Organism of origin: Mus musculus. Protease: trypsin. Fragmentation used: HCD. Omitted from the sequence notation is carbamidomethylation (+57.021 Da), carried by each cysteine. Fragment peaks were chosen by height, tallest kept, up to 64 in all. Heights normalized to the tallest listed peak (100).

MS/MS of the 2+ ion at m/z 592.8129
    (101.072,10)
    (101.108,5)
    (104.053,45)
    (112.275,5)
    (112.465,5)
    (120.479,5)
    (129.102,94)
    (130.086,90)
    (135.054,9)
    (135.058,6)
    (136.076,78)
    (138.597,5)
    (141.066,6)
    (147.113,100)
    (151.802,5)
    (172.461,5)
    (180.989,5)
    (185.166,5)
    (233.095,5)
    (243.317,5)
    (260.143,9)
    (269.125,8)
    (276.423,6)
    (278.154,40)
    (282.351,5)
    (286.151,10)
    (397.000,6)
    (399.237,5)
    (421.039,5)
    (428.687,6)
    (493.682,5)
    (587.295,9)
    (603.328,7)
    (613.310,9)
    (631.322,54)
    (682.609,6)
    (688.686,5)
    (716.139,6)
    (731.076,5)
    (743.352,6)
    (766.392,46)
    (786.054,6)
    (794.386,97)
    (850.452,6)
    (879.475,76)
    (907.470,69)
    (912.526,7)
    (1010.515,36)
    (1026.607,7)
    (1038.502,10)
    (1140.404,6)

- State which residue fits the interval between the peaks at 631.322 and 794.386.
  The interval measures 163.064 and matches tyrosine (Y), residue mass 163.063.

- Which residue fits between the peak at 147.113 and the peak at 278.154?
  The gap equals 131.041 and corresponds to methionine (M), which has a residue mass of 131.040.

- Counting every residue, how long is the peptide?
  It has 9 residues.

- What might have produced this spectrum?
  ERITMYLMK (confidence 99%)

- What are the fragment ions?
  y1: 147.113
b6: 794.386
y1-H2O: 129.102
y1-NH3: 130.086
imm Y: 136.076
a7: 879.475
b7: 907.470
b5: 631.322
a6: 766.392
imm M: 104.053
y2: 278.154
a8: 1010.515
b8: 1038.502
b2: 286.151
b5-H2O: 613.310
y2-H2O: 260.143
b2-NH3: 269.125
a5: 603.328
imm K: 101.108
b3: 399.237
int TM: 233.095

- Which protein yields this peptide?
  Sulfide:quinone oxidoreductase, mitochondrial (Sqor, Q9R112), residues 410 to 418.

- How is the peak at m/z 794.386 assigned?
  The ion observed at m/z 794.386 is b6. It represents the first 6 residues (ERITMY), charge 1+.

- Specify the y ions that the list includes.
  y1 and y2.

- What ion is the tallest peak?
  The identity of the m/z 147.113 peak is y1: the last residue (K), charge 1+.